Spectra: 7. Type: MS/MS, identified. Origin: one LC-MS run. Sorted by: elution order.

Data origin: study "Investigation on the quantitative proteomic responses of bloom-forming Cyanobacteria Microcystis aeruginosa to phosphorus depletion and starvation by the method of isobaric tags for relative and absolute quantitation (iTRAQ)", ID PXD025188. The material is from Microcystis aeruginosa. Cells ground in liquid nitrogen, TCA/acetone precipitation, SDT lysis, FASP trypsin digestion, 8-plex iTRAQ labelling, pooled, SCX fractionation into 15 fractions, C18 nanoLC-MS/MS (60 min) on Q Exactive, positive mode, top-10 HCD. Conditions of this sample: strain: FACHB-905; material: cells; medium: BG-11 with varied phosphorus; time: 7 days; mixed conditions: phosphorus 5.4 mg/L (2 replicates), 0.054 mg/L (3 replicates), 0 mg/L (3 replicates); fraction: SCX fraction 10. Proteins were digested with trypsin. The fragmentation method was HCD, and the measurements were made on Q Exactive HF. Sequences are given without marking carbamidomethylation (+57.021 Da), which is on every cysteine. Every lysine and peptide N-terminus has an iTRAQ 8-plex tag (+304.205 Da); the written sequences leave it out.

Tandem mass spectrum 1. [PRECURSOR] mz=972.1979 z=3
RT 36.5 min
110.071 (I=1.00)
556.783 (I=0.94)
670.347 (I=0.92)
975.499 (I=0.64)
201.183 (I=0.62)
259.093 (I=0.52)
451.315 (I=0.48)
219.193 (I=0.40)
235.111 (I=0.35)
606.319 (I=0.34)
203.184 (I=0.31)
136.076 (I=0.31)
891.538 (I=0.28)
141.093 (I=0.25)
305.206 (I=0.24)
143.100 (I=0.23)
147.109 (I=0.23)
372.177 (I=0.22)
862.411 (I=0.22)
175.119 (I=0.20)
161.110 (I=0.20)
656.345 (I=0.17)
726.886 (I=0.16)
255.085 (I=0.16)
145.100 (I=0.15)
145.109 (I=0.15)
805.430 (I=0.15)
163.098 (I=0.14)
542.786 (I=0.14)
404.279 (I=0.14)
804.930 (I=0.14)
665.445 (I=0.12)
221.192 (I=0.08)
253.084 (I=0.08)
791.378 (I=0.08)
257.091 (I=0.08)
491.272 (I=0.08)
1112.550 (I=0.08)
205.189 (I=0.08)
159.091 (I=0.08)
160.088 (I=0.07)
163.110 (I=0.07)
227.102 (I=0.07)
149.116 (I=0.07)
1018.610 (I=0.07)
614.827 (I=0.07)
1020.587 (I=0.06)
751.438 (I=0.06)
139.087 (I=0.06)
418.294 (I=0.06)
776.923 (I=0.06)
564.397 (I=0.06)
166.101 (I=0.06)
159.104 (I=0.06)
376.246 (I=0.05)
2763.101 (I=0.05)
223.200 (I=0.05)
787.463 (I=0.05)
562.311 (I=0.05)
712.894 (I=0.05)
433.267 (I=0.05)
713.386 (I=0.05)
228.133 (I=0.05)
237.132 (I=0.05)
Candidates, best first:
1. QENDALHVQIVGVWEPETLK picked at isotope +1: 99%
Modifications: only the fixed ones; Explained intensity: 48%; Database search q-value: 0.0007; Precursor neutral mass: 2913.572 Da (M+1 peak)
Explained peaks: 110.071: H immonium | 159.091: W immonium | 227.102: int EP | 228.133: int VQ | 237.132: int HV | 433.267: b1 | 451.315: y1 | 556.783: b7 2+ | 562.311: b2 | 564.397: y2 | 606.319: b8 2+ | 665.445: y3 | 670.347: b9 2+ | 726.886: b10 2+ | 791.378: b4 | 804.930: b12 2+ | 805.430: b12 2+ isotope | 862.411: b5 | 891.538: y5 | 975.499: b6 | 1020.587: y6 | 1112.550: b7

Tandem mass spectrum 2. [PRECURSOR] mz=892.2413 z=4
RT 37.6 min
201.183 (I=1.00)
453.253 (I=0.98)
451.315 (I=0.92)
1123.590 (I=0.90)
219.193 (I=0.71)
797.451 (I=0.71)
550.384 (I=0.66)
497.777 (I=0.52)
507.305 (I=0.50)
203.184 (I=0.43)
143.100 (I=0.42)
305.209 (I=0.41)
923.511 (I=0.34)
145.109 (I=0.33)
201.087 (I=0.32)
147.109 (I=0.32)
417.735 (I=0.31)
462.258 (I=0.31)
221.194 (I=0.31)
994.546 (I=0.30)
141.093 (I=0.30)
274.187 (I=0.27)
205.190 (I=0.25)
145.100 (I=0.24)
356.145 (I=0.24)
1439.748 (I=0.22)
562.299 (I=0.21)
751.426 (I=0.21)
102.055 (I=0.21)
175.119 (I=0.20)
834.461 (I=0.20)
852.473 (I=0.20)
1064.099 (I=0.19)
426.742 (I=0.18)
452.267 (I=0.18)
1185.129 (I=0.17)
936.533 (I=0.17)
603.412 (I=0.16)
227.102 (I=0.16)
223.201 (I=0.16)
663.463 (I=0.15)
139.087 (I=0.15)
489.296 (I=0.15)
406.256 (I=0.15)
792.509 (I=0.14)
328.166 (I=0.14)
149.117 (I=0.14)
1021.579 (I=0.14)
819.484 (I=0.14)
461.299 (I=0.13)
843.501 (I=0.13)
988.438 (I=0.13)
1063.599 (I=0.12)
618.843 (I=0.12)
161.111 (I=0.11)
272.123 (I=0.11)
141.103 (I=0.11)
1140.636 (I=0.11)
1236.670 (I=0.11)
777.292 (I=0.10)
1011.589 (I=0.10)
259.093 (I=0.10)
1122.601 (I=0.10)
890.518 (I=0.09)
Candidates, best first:
1. TTPFTAAEIASEGIKPEEYEEIVK picked at isotope +1: 99%
Modifications: only the fixed ones; Explained intensity: 39%; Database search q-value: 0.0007; Precursor neutral mass: 3564.936 Da (M+1 peak)
Explained peaks: 102.055: E immonium | 272.123: int AAE | 305.209: whole tag | 356.145: int PEE | 406.256: b1 | 451.315: y1 | 489.296: b2-H2O | 507.305: b2 | 550.384: y2 | 603.412: int GIK | 663.463: y3 | 751.426: b4 | 777.292: int PEEYEE | 792.509: y4 | 834.461: b5-H2O | 852.473: b5 | 923.511: b6 | 936.533: y10 2+ | 994.546: b7 | 1021.579: y12 2+ | 1063.599: b15 2+ | 1064.099: b15 2+ isotope | 1123.590: b8 | 1236.670: b9 | 1439.748: y9

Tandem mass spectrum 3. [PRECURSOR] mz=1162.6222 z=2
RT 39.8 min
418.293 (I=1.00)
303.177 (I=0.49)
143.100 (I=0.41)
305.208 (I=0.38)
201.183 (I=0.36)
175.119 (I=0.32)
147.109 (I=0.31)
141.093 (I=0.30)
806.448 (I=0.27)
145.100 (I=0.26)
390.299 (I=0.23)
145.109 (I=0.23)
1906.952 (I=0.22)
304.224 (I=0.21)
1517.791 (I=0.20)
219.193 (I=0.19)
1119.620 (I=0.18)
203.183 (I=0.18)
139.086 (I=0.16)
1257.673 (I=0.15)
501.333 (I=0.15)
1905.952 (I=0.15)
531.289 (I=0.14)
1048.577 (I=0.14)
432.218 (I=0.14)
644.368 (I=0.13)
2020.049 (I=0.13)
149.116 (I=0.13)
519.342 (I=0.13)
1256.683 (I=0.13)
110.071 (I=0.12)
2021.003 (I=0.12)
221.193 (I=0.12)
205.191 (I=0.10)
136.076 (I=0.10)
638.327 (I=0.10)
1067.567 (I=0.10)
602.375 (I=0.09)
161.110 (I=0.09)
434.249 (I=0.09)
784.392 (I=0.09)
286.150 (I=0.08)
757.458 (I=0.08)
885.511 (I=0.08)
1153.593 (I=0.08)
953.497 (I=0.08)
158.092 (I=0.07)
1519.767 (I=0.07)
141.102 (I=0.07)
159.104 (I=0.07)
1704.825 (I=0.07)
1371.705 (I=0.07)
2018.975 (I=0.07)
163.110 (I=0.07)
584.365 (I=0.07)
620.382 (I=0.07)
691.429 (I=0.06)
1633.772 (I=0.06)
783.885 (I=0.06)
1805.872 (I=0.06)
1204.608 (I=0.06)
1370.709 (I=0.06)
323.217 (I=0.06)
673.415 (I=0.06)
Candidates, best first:
1. ITTADFNHAYQLLVEQR picked at isotope +1: 99%
Modifications: only the fixed ones; Explained intensity: 55%; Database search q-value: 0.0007; Precursor neutral mass: 2323.230 Da (M+1 peak)
Explained peaks: 110.071: H immonium | 136.076: Y immonium | 158.092: y1-NH3 | 175.119: y1 | 286.150: y2-NH3 | 303.177: y2 | 390.299: a1 | 418.293: b1 | 432.218: y3 | 501.333: b2-H2O | 519.342: b2 | 531.289: y4 | 602.375: b3-H2O | 620.382: b3 | 638.327: b9 2+ | 644.368: y5 | 673.415: b4-H2O | 691.429: b4 | 757.458: y6 | 783.885: b11 2+ | 784.392: b11 2+ isotope | 806.448: b5 | 885.511: y7 | 1048.577: y8 | 1067.567: b7 | 1119.620: y9 | 1153.593: parent-NH3 2+ | 1204.608: b8 | 1256.683: y10 | 1257.673: b9-H2O | 1370.709: y11 | 1371.705: y11 isotope | 1517.791: y12 | 1905.952: y16 | 1906.952: y16 isotope

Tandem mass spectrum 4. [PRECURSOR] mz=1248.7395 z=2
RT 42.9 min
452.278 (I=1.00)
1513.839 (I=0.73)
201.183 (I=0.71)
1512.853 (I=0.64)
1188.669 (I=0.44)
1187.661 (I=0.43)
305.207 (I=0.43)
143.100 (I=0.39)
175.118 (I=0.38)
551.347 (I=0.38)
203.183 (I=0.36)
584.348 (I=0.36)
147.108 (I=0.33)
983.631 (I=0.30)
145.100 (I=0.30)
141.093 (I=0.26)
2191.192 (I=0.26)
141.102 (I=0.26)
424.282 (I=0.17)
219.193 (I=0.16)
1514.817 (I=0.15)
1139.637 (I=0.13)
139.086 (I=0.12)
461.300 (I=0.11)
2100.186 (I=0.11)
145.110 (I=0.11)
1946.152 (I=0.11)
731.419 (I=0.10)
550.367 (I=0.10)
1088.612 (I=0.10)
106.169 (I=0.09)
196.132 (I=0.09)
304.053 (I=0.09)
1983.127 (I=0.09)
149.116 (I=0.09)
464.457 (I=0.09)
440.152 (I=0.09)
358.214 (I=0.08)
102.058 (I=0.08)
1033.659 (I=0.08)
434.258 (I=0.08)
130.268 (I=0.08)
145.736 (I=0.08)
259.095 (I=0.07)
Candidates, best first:
1. FVKPLDTELIFPLAQR picked at isotope +1: 90%
Modifications: only the fixed ones; Explained intensity: 40%; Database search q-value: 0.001; Precursor neutral mass: 2495.464 Da (M+1 peak)
Explained peaks: 175.118: y1 | 424.282: a1 | 452.278: b1 | 551.347: b2 | 584.348: y5 | 731.419: y6 | 983.631: b3 | 1187.661: y10 | 1188.669: y10 isotope | 1512.853: y13

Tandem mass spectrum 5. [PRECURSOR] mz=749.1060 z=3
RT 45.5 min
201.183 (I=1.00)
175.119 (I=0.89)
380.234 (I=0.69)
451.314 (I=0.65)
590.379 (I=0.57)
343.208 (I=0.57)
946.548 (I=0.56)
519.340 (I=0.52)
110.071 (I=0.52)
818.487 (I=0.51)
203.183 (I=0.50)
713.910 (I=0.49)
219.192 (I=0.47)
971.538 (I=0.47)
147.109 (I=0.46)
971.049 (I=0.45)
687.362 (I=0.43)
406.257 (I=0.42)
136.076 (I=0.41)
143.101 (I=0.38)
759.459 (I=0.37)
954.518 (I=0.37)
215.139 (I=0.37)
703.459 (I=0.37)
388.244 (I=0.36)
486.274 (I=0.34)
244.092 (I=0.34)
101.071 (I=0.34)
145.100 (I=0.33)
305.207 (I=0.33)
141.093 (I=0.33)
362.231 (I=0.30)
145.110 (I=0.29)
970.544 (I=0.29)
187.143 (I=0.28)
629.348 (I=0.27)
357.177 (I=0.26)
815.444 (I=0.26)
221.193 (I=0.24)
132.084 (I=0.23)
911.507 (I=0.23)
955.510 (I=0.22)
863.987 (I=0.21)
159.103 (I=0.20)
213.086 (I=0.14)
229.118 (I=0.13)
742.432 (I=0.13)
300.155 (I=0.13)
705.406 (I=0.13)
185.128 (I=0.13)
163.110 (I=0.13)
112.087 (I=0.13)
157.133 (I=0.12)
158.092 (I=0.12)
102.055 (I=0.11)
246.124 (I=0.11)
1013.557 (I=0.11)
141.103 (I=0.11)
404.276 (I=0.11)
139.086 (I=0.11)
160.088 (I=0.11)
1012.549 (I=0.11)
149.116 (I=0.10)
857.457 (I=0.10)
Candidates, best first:
1. TIALDQLLTPDIFRPAR picked at isotope +1: 99%
Modifications: only the fixed ones; Explained intensity: 43%; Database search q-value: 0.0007; Precursor neutral mass: 2244.296 Da (M+1 peak)
Explained peaks: 101.071: Q immonium | 112.087: R-NH3 immonium | 158.092: y1-NH3 | 175.119: y1 | 300.155: int ALD | 343.208: y3 | 357.177: int LDQ | 380.234: y6 2+ | 406.257: b1 | 486.274: y8 2+ | 519.340: b2 | 590.379: b3 | 629.348: y5-NH3 | 703.459: b4 | 713.910: y12 2+ | 742.432: y6-NH3 | 759.459: y6 | 818.487: b5 | 857.457: y7-NH3 | 911.507: y16-NH3 2+ | 946.548: b6 | 954.518: y8-NH3 | 971.538: y8

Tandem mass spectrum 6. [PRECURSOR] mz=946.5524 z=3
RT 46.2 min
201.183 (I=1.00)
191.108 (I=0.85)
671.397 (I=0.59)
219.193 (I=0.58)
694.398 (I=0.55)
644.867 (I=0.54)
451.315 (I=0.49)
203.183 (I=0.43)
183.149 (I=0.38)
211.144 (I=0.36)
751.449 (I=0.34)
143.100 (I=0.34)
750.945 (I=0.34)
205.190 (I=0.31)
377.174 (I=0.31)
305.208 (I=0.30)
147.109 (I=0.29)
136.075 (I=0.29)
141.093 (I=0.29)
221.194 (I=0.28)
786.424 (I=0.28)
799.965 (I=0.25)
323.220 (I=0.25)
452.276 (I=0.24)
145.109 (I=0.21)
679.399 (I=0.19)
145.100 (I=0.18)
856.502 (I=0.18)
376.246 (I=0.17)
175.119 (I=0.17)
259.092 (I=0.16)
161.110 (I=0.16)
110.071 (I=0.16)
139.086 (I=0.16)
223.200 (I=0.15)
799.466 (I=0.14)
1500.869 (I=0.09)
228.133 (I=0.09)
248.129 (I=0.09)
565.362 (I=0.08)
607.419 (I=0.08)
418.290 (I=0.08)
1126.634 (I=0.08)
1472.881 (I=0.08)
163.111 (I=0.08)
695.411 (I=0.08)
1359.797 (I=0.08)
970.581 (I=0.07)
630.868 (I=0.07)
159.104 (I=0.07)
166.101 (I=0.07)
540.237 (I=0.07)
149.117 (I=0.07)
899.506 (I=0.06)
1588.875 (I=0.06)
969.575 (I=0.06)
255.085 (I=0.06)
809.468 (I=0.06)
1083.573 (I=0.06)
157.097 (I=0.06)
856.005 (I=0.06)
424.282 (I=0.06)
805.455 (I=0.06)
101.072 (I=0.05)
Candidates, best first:
1. FLNPIRDGAVLPILNLN(deam)GYK picked at isotope +1: 90%
Modifications: deamidation on N17; Explained intensity: 39%; Precursor neutral mass: 2836.635 Da (M+1 peak)
Explained peaks: 136.075: Y immonium | 228.133: int GAV | 305.208: whole tag | 424.282: a1 | 451.315: y1 | 452.276: b1 | 565.362: b2 | 644.867: b9 2+ | 671.397: y3 | 679.399: b3 | 694.398: b10 2+ | 750.945: b11 2+ | 751.449: b11 2+ isotope | 786.424: y4 | 799.466: b12 2+ | 799.965: b12 2+ isotope | 856.005: b13 2+ | 856.502: b13 2+ isotope | 899.506: y5 | 969.575: b15 2+ | 1126.634: y7 | 1472.881: a11 | 1500.869: b11

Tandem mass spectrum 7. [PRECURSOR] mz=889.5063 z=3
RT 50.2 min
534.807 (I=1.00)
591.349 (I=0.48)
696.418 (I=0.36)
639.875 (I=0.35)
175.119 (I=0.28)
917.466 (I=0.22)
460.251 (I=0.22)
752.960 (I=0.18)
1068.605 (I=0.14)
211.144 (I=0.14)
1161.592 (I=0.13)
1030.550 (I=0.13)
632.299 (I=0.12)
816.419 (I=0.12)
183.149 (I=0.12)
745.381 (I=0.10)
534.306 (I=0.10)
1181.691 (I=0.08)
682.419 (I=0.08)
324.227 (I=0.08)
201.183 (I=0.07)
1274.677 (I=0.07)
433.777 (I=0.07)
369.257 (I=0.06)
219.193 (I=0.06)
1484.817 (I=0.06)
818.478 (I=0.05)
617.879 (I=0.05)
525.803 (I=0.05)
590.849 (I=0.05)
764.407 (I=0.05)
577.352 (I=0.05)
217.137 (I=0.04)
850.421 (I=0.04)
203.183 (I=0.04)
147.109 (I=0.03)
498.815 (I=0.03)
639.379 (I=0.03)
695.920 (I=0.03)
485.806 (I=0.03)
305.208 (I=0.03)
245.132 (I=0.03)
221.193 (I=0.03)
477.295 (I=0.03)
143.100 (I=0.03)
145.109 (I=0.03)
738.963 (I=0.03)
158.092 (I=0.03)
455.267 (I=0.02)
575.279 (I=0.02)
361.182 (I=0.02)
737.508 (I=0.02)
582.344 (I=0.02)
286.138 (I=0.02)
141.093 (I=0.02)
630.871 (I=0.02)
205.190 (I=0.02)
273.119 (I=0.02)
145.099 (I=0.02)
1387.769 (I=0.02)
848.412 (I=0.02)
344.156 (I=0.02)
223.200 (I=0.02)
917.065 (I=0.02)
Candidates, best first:
1. KESDIPIIMLTALGDVADR picked at isotope +1: 99%
Modifications: only the fixed ones; Explained intensity: 84%; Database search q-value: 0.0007; Precursor neutral mass: 2665.497 Da (M+1 peak)
Explained peaks: 158.092: y1-NH3 | 175.119: y1 | 183.149: int IP-CO | 211.144: int IP | 217.137: int IM-CO | 245.132: int IM | 273.119: y2-NH3 | 286.138: int LGD | 324.227: int IPI | 344.156: y3-NH3 | 361.182: y3 | 369.257: b1 2+ | 433.777: b2 2+ | 455.267: int PIIM | 460.251: y4 | 477.295: b3 2+ | 525.803: b4-H2O 2+ | 534.807: b4 2+ | 575.279: y5 | 582.344: b5-H2O 2+ | 591.349: b5 2+ | 630.871: b6-H2O 2+ | 632.299: y6 | 639.875: b6 2+ | 696.418: b7 2+ | 737.508: b1 | 745.381: y7 | 752.960: b8 2+ | 816.419: y8 | 818.478: b9 2+ | 917.466: y9 | 1030.550: y10 | 1068.605: b4 | 1161.592: y11 | 1181.691: b5 | 1274.677: y12 | 1387.769: y13 | 1484.817: y14